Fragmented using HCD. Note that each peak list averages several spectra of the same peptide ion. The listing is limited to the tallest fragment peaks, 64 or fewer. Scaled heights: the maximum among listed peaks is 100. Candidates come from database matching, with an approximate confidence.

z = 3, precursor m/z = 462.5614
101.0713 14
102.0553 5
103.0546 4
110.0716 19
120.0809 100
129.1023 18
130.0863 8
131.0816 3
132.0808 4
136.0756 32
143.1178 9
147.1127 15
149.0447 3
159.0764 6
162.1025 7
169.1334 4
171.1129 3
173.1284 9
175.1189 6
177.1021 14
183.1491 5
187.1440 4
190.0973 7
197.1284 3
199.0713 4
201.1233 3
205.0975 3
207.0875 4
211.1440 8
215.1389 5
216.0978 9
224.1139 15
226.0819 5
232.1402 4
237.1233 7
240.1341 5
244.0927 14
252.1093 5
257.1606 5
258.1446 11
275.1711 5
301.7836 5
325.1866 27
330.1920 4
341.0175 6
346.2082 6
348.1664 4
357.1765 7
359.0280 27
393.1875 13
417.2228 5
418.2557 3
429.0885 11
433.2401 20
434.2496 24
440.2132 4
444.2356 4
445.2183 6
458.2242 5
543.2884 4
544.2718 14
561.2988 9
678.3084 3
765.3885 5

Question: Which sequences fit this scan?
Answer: NELTYGFQSAQK (firm, 99%)

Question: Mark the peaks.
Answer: y(1) = 147.1127; y(2) = 275.1711; y(3) = 346.2082; y(4) = 433.2401; y(5) = 561.2988; y(7) = 765.3885; b(2) = 244.0927; b(3) = 357.1765; b(4) = 458.2242; b(6) = 678.3084; y(1)-H2O = 129.1023; y(1)-NH3 = 130.0863; y(2)-H2O = 257.1606; y(2)-NH3 = 258.1446; y(5)-H2O = 543.2884; y(5)-NH3 = 544.2718; b(2)-H2O = 226.0819; b(4)-H2O = 440.2132; a(2) = 216.0978; SA-CO internal = 131.0816; SA internal = 159.0764; GF-CO internal = 177.1021; LT-CO internal = 187.1440; LT-H2O internal = 197.1284; GF internal = 205.0975; LT internal = 215.1389; immonium Q = 101.0713; immonium E = 102.0553; immonium F = 120.0809; immonium Y = 136.0756

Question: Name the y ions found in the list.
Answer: y1, y2, y3, y4, y5 and y7.

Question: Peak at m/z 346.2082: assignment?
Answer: The signal at m/z 346.2082 is annotated y(3): the last 3 residues (AQK), charge 1+.

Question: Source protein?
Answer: ATP-dependent Clp protease ATP-binding subunit ClpA (clpA, P0ABH9), residues 740 to 751.

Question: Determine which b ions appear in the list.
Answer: b2, b3, b4 and b6.